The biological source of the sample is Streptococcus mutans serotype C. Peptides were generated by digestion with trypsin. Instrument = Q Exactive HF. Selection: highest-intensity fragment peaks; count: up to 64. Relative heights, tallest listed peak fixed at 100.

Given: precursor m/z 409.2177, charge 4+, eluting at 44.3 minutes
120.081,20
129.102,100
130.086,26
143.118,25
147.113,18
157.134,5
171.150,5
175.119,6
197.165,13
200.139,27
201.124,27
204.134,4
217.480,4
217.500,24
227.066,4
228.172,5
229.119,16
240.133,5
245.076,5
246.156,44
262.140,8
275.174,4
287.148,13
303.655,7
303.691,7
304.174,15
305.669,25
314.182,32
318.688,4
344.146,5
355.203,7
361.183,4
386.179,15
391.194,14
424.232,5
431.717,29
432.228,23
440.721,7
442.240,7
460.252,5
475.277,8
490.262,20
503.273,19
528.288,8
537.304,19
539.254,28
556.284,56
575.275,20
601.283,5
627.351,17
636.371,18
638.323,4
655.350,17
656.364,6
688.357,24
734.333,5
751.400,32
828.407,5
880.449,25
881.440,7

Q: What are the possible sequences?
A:
  GLRDNVVEDVKFDK	secure, 99%

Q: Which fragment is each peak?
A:
* 120.081 = immonium F
* 129.102 = y1-H2O
* 130.086 = y1-NH3
* 143.118 = a2
* 147.113 = y1
* 262.140 = y2
* 318.688 = y5++
* 344.146 = internal VED
* 386.179 = internal RDN
* 391.194 = y3-H2O
* 424.232 = b4-H2O
* 431.717 = y7-H2O++
* 440.721 = y7++
* 442.240 = b4
* 490.262 = y8++
* 528.288 = a5
* 537.304 = y4
* 539.254 = b5-NH3
* 556.284 = b5
* 636.371 = y5
* 638.323 = b6-NH3
* 655.350 = b6
* 751.400 = y6
* 880.449 = y7

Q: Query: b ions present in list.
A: b4, b5 and b6.

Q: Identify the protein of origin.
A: Acetolactate synthase AlsS (alsS, A0AAX1K318), residues 349 to 362.

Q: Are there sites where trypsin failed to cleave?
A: 2, on the C-terminal side of R3 and K11.

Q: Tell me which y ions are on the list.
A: y1, y2, y4, y5, y6, y7 and y8.